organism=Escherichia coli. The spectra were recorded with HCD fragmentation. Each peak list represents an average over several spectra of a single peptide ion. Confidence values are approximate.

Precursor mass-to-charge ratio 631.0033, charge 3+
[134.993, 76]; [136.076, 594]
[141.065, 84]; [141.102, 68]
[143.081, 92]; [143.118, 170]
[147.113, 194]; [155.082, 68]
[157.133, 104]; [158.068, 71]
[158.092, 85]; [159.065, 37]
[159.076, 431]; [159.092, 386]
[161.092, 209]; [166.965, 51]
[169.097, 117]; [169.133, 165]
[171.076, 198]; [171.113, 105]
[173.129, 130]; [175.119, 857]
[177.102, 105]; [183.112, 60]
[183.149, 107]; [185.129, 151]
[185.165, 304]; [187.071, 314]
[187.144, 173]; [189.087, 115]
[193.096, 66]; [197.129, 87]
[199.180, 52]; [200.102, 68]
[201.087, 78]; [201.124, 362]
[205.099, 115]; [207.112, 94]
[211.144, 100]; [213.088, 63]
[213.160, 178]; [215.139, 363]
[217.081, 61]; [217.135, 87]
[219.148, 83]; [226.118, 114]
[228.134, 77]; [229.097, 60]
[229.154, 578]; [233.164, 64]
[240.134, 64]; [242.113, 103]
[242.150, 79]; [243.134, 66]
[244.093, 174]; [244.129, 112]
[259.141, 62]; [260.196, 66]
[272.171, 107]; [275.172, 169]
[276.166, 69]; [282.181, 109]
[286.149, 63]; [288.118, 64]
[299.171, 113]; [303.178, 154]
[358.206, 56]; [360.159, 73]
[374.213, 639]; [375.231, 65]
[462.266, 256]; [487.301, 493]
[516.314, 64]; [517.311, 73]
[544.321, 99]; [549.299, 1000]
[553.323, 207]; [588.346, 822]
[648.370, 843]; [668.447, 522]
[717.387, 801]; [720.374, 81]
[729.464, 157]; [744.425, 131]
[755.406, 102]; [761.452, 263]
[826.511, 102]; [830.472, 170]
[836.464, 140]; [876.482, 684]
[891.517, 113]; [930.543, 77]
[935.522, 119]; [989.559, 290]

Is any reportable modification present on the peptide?
Yes, it bears oxidation on M9.

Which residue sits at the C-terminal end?
Arginine (R).

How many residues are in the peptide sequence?
Residue count: 18.

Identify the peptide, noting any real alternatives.
LVNNAAATM(ox)IDIVSSVTR (confidence 0.99)

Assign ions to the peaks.
y1-NH3 at 158.092, y1 at 175.119, a2 at 185.165, b2 at 213.160, AAT-H2O internal at 226.118, AAT internal at 244.129, y2-NH3 at 259.141, y2 at 276.166, y3-NH3 at 358.206, y3 at 375.231, y4 at 462.266, y5 at 549.299, y6 at 648.370, y7-NH3 at 744.425, b8 at 755.406, y7 at 761.452, y8 at 876.482, y9 at 989.559

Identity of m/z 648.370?
Assignment for m/z 648.370: y6, i.e. the last 6 residues (VSSVTR), charge 1+.

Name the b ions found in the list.
b2 and b8.